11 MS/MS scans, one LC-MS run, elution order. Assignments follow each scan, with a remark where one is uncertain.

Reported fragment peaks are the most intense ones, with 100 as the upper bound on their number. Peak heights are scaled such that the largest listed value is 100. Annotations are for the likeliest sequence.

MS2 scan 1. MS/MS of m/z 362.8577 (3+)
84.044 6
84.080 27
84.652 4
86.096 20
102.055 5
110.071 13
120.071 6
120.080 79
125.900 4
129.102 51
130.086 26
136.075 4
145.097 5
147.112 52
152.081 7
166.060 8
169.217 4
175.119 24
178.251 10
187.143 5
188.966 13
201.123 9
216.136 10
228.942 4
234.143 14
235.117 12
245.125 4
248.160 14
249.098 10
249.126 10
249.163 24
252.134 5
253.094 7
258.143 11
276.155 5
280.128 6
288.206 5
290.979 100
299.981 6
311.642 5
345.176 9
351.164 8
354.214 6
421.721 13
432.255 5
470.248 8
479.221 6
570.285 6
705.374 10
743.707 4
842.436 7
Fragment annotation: [(147.11, "y1+ +K"), (234.14, "y2+ +S"), (705.37, "y6+"), (842.44, "y7+ +H"), (421.72, "y7++"), (470.25, "y8++ +P"), (245.13, "b2+ +FP"), (129.10, "y1-H2O+"), (130.09, "y1-NH3+"), (216.14, "y2-H2O+"), (84.04, "immonium E-H2O"), (84.08, "immonium K-NH3"), (102.06, "immonium E"), (110.07, "immonium H"), (120.08, "immonium F")]
Shortlist:
1. FPHDKEVSK (prob. 99%)
Calculated mass: 1085.5506 Da

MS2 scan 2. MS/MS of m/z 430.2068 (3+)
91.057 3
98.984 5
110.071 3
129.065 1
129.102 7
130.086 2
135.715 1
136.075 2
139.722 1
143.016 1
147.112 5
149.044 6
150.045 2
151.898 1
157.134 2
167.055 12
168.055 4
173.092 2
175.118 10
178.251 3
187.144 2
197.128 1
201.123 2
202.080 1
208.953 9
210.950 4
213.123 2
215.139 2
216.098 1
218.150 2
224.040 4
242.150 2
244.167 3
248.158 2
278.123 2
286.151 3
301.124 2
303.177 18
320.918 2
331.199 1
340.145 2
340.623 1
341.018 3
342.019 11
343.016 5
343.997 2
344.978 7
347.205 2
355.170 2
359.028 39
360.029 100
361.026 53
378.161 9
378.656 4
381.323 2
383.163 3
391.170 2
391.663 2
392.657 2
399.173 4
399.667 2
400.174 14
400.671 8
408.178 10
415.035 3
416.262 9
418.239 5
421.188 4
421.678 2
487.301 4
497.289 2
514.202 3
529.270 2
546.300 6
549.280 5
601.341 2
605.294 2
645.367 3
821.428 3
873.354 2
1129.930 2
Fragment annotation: [(175.12, "y1+ +R"), (303.18, "y2+ +Q"), (416.26, "y3+ +I"), (487.30, "y4+ +A"), (601.34, "y5+ +N"), (383.16, "b4+"), (514.20, "b5+ +M"), (301.12, "b6++ +S"), (873.35, "b9+ +SNA"), (286.15, "y2-NH3+"), (392.66, "b8-H2O++"), (355.17, "a4+"), (110.07, "immonium H")]
Shortlist:
1. SSAHMSSNAIQR (prob. 90%)
Calculated mass: 1287.5990 Da

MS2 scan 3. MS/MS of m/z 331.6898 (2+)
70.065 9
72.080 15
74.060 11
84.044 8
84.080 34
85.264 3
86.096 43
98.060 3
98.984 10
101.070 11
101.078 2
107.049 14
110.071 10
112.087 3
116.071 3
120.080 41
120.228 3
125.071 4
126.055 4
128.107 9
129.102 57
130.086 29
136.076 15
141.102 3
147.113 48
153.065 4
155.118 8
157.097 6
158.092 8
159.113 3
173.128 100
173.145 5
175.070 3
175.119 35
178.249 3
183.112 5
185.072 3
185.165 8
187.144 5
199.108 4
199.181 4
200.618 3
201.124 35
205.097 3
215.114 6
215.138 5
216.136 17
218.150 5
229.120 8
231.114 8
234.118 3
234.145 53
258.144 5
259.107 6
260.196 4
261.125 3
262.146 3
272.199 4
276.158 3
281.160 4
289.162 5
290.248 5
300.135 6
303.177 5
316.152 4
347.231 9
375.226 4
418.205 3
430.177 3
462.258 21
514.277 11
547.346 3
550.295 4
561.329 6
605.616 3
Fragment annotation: [(375.23, "y4+"), (462.26, "y5+ +S"), (561.33, "y6+ +V"), (201.12, "b2+ +TV"), (157.10, "y2-H2O+"), (183.11, "b2-H2O+"), (74.06, "a1+"), (173.13, "a2+"), (258.14, "int LSG"), (72.08, "immonium V"), (86.10, "immonium L/I")]
Shortlist:
1. TVSLSGV (prob. 80%)

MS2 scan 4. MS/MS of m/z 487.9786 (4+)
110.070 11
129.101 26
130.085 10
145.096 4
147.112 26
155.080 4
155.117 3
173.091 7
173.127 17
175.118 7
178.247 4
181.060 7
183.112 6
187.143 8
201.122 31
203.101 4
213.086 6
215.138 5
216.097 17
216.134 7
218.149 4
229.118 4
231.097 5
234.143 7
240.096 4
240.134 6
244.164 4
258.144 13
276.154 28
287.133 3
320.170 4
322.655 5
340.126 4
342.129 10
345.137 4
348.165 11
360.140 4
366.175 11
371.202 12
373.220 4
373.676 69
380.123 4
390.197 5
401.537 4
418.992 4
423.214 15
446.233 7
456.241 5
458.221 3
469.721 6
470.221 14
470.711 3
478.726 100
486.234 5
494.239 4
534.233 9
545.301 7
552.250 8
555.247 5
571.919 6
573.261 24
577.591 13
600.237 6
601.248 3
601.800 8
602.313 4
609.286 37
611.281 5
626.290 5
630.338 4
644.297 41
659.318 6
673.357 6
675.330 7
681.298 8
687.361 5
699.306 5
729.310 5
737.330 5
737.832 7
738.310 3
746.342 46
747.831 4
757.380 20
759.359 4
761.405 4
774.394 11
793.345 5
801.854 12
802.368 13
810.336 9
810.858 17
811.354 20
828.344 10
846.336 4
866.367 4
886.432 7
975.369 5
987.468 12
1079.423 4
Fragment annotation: [(147.11, "y1+ +K"), (234.14, "y2+ +S"), (371.20, "y3+ +H"), (486.23, "y4+ +D"), (573.26, "y5+ +S"), (287.13, "y5++"), (644.30, "y6+ +A"), (322.66, "y6++"), (757.38, "y7+ +I"), (886.43, "y8+ +E"), (987.47, "y9+ +T"), (494.24, "y9++"), (601.80, "y11++ +SK"), (401.54, "y11+++"), (659.32, "y12++ +D"), (746.34, "y13++ +C[+71.0371]"), (810.86, "y14++ +E"), (201.12, "b2+ +LS"), (458.22, "b4+ +QE"), (129.10, "y1-H2O+"), (130.09, "y1-NH3+"), (216.13, "y2-H2O+"), (555.25, "y5-H2O+"), (626.29, "y6-H2O+"), (737.33, "y13-H2O++"), (737.83, "y13-NH3++"), (801.85, "y14-H2O++"), (866.37, "y15-NH3++"), (183.11, "b2-H2O+"), (173.13, "a2+"), (340.13, "int SDH"), (345.14, "int SQE"), (110.07, "immonium H"), (811.35, "y14++ 13C")]
Shortlist:
1. LSQEC[+71.0371]DSKTEIASDHSK (prob. 90%)
Probably co-isolated: EVHGEFEK (2+, m/z 487.73): b2+ 229.12, y2+ 276.15, b3+ 366.18, y5+ 609.29, b6+ 699.31, b7+ 828.34

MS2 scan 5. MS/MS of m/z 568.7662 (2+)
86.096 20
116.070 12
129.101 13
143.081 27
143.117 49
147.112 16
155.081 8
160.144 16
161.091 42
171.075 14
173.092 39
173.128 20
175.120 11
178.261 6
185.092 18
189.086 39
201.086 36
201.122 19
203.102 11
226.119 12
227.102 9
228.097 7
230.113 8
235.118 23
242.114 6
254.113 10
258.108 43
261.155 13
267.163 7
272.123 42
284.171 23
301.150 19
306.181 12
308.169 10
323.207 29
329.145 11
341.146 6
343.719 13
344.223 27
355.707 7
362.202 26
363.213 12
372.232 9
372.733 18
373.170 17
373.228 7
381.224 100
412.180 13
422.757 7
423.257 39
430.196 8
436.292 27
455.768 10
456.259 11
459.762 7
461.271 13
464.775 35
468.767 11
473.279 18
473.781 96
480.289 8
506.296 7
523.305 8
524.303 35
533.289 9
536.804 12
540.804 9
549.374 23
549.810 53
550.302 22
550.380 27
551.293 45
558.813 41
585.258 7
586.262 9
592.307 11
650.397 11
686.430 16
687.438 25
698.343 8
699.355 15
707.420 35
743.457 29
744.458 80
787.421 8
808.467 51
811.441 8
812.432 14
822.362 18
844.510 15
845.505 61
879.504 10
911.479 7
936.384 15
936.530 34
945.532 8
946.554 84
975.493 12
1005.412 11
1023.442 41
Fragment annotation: [(147.11, "y1+ +K"), (261.16, "y2+ +N"), (362.20, "y3+ +T"), (461.27, "y4+ +V"), (592.31, "y5+ +M"), (822.36, "y7+ +DD"), (1023.44, "y9+ +SN"), (201.12, "b2+ +LS"), (430.20, "b4+ +ND"), (129.10, "y1-H2O+"), (412.18, "b4-H2O+"), (173.13, "a2+"), (86.10, "immonium L/I")]
Shortlist:
1. LSNDDMVTNK (prob. 90%)
Calculated mass: 1135.5179 Da

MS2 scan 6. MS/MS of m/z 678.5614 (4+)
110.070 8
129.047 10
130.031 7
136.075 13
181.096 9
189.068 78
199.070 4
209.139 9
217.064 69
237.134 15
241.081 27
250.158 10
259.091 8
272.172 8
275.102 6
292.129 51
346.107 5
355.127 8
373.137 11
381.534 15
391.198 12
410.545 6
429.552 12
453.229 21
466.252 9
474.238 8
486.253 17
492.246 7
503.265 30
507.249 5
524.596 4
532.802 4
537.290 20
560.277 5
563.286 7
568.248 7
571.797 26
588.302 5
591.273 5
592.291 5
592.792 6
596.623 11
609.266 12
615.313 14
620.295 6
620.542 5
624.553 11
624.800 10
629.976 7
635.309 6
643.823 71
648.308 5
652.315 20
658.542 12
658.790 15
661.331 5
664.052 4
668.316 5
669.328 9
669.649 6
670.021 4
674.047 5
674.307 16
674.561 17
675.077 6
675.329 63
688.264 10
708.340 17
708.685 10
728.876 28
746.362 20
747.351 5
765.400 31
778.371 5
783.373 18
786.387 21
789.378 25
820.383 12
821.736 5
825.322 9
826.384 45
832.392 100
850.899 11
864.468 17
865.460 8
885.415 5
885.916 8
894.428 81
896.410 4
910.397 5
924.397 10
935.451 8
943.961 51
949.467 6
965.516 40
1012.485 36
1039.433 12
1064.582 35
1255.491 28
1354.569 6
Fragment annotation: [(272.17, "y2+ +PR"), (250.16, "y4++ +AR"), (503.27, "y9++"), (571.80, "y10++ +H"), (381.53, "y10+++"), (615.31, "y11++ +S"), (410.55, "y11+++"), (643.82, "y12++ +G"), (429.55, "y12+++"), (453.23, "y13+++ +A"), (728.88, "y14++ +V"), (486.25, "y14+++"), (786.39, "y15++ +D"), (524.60, "y15+++"), (850.90, "y16++ +E"), (894.43, "y17++ +S"), (596.62, "y17+++"), (943.96, "y18++ +V"), (1012.49, "y19++ +H"), (675.33, "y19+++"), (708.34, "y20+++ +V"), (746.36, "y21+++ +N"), (789.38, "y22+++ +E"), (592.29, "y22++++"), (832.39, "y23+++ +E"), (217.06, "b1+ +[+42.0106]-C[+71.0371]"), (346.11, "b2+ +E"), (688.26, "b5+ +ENV"), (825.32, "b6+ +H"), (924.40, "b7+ +V"), (1255.49, "b10+ +SED"), (1354.57, "b11+ +V"), (563.29, "y10-NH3++"), (635.31, "y12-NH3++"), (885.42, "y17-H2O++"), (885.92, "y17-NH3++"), (935.45, "y18-NH3++"), (189.07, "a1+"), (674.31, "parent-NH3++++"), (209.14, "int VH-CO"), (237.13, "int VH"), (241.08, "int EE-H2O"), (259.09, "int EE"), (292.13, "int GSF"), (355.13, "int EEN-H2O"), (373.14, "int EEN"), (110.07, "immonium H"), (674.56, "parent-NH3++++ 13C")]
Shortlist:
1. [+42.0106]-C[+71.0371]EENVHVSEDVAGSHGSFTNARPR (prob. 90%)

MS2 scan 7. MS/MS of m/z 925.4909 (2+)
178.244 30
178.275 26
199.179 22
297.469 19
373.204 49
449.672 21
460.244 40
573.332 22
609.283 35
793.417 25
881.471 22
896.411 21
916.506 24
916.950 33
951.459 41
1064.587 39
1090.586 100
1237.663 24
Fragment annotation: [(609.28, "y5+"), (1090.59, "y10+"), (1237.66, "y11+ +F"), (199.18, "a2+")]
Shortlist:
1. LLNASNFPAITVHGHMK (prob. 60%)

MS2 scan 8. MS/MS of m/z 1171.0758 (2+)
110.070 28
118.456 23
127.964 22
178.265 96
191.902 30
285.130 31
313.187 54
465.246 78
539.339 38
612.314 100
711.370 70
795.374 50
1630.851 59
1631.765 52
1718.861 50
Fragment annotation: [(465.25, "b4+"), (612.31, "b5+ +F"), (711.37, "b6+ +V"), (110.07, "immonium H")]
Shortlist:
1. [+42.0106]-ATLHFVPQHEEEQVYSISGK (prob. 60%)

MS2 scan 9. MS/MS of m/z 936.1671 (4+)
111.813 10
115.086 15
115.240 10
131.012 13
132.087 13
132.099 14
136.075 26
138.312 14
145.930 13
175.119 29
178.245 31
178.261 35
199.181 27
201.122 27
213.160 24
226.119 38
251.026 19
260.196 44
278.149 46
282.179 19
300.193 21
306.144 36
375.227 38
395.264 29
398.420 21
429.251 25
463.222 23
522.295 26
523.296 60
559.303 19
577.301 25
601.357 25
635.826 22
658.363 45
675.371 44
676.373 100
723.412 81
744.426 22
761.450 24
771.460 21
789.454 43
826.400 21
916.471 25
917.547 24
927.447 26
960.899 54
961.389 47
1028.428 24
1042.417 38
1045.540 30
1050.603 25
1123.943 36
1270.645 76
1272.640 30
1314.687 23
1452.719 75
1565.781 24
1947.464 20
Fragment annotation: [(175.12, "y1+ +R"), (601.36, "y5+"), (916.47, "y7+ +WE"), (1045.54, "y8+ +E"), (1270.65, "y10+ +PQ"), (635.83, "y10++"), (960.90, "b16++"), (1042.42, "b17++ +Y"), (1123.94, "b18++ +Y"), (199.18, "a2+"), (136.08, "immonium Y")]
Shortlist:
1. LIESIENDEHHEDEDDYYPQPQEWEAELLR (prob. 90%)
Calculated mass: 3740.6391 Da

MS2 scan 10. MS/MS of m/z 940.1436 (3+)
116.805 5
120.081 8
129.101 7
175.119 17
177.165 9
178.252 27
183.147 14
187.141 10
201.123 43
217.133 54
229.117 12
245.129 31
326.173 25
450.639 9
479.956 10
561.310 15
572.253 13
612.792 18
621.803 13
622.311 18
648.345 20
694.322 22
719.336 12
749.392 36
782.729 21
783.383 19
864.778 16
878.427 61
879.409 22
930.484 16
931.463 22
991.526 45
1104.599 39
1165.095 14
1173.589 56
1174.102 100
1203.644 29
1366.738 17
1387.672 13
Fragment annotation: [(175.12, "y1+ +R"), (561.31, "y5+"), (648.35, "y6+ +S"), (749.39, "y7+ +T"), (878.43, "y8+ +E"), (991.53, "y9+ +I"), (1104.60, "y10+ +L"), (1366.74, "y12+ +YV"), (1173.59, "y20++"), (229.12, "b2+ +DL"), (326.17, "b3+ +P"), (1165.10, "y20-NH3++"), (201.12, "a2+"), (217.13, "int PF-CO"), (245.13, "int PF"), (120.08, "immonium F")]
Shortlist:
1. DLPFPLENQHNFYVLIETSGSNKR (prob. 90%)
Calculated mass: 2817.4086 Da

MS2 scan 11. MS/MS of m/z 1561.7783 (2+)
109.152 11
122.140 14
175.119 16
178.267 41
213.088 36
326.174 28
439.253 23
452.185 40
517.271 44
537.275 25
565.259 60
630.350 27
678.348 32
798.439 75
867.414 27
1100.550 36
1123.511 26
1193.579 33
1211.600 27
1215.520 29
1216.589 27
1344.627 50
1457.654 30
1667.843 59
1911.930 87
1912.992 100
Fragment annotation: [(175.12, "y1+ +R"), (517.27, "y4+ +NLD"), (630.35, "y5+ +L"), (798.44, "y7+ +PA"), (1100.55, "y9+ +QC[+71.0371]"), (1344.63, "y11+ +ED"), (1667.84, "y14+ +PIL"), (1911.93, "y16+ +PF"), (1211.60, "b11+"), (452.19, "b4-NH3+"), (565.26, "b5-NH3+"), (678.35, "b6-NH3+"), (1123.51, "b10-NH3+"), (1193.58, "b11-H2O+"), (213.09, "int PD"), (326.17, "int PDL"), (439.25, "int PDLL")]
Shortlist:
1. QQPDLLSEQTAPFPILEDQC[+71.0371]PALNLDR (prob. 90%)

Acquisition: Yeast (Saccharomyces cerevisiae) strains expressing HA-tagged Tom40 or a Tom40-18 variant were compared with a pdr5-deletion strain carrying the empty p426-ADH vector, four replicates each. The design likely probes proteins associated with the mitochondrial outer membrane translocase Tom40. The sample: organism: Saccharomyces cerevisiae. The digesting enzyme was trypsin. Spectra were acquired by HCD fragmentation.